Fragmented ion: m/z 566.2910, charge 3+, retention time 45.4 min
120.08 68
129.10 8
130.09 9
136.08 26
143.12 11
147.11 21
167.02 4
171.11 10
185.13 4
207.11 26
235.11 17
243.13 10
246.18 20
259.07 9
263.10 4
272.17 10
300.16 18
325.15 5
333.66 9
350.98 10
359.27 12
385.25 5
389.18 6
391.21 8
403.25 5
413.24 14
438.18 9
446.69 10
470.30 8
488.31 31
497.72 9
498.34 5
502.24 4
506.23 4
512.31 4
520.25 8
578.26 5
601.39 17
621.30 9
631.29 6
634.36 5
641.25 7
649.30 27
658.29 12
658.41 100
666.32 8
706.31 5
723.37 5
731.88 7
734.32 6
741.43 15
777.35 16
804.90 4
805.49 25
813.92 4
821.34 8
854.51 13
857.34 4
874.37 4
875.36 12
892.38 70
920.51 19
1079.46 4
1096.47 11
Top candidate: AYREEQDFGIEIVK
Reliability: firm, 99%
Modified residues: none
Formula: C76H117N19O25
Bonds covered: 12 of 13
Species: Homo sapiens
Order not fixed by the main ion series: A1-Y2
Assigned peaks: immonium F (120.08); y1-H2O (129.10); y1-NH3 (130.09); immonium Y (136.08); internal GI-CO (143.12); y1 (147.11); internal GI (171.11); a2 (207.11); b2 (235.11); internal IE (243.13); y2 (246.18); internal DF (263.10); internal GIE (300.16); b5²⁺ (325.15); y3 (359.27); b6²⁺ (389.18); b3 (391.21); y7²⁺ (403.25); internal GIEI (413.24); b7-NH3²⁺ (438.18); b7²⁺ (446.69); y4-H2O (470.30); y4 (488.31); b4-H2O (502.24); b4 (520.25); internal YREE (578.26); y5 (601.39); a5 (621.30); b5-H2O (631.29); b5 (649.30); y6 (658.41); y12-NH3²⁺ (723.37); y12²⁺ (731.88); b6 (777.35); y13-NH3²⁺ (804.90); y7 (805.49); b7-H2O (874.37); b7-NH3 (875.36); b7 (892.38); y8 (920.51); b9 (1096.47)

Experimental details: Origin (species): Homo sapiens. The fragmentation method was HCD.